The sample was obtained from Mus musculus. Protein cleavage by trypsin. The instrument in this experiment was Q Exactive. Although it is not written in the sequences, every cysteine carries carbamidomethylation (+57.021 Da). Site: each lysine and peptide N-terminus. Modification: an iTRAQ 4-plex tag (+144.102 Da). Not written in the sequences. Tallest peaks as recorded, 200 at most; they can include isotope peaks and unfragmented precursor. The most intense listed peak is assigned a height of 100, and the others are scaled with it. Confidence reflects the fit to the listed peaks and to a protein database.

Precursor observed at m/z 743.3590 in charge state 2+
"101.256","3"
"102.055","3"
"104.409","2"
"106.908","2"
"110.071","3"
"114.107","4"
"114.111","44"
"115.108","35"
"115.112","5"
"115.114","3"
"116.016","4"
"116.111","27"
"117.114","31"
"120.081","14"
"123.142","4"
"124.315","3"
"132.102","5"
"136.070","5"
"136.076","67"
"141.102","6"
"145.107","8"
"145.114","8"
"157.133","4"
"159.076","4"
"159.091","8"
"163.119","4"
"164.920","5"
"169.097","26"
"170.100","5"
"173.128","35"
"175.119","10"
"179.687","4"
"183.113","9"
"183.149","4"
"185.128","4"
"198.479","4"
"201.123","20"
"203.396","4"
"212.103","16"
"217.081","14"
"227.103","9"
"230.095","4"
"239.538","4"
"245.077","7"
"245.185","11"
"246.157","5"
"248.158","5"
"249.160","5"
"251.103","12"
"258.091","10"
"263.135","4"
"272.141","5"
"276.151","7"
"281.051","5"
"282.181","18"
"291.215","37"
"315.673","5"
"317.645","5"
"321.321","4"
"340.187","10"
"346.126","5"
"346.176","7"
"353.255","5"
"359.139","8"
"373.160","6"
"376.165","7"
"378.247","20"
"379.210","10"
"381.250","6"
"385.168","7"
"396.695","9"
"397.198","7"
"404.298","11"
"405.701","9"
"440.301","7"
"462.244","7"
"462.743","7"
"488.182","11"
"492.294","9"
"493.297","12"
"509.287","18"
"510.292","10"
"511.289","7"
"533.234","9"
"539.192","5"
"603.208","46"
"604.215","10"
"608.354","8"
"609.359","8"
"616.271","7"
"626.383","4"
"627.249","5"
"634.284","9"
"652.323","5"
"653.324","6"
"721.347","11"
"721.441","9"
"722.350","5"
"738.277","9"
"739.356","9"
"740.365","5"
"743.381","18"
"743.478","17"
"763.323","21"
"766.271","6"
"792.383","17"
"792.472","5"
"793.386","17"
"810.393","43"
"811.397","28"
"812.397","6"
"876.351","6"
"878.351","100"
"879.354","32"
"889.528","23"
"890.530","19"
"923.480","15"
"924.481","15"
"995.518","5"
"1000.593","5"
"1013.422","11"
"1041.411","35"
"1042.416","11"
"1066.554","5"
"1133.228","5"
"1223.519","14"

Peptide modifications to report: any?
None to report.

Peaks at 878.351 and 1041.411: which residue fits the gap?
A difference of 163.060 is observed; it matches tyrosine (Y), residue mass 163.063.

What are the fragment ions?
132.102 is y1 +I, 245.185 is y2 +L, 608.354 is y5 +YLS, 276.151 is b1 +M, 533.234 is b3 +PC, 634.284 is b4 +T, 763.323 is b5 +E, 878.351 is b6 +D, 1041.411 is b7 +Y, 616.271 is b4-H2O, 1223.519 is b9-H2O, 248.158 is a1, 1013.422 is a7, 346.126 is int. TED, 359.139 is int. PCT, 488.182 is int. PCTE, 603.208 is int. PCTED, 766.271 is int. PCTEDY, 102.055 is immonium E, 136.076 is immonium Y, 114.107 is reporter ion, 114.111 is reporter ion, 115.108 is reporter ion, 115.112 is reporter ion, 115.114 is reporter ion, 116.111 is reporter ion, 117.114 is reporter ion, 604.215 is int. PCTED iso1, 879.354 is b6 iso1, 1042.416 is b7 iso1

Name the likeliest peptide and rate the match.
MPCTEDYLSLI
Est. probability: 99%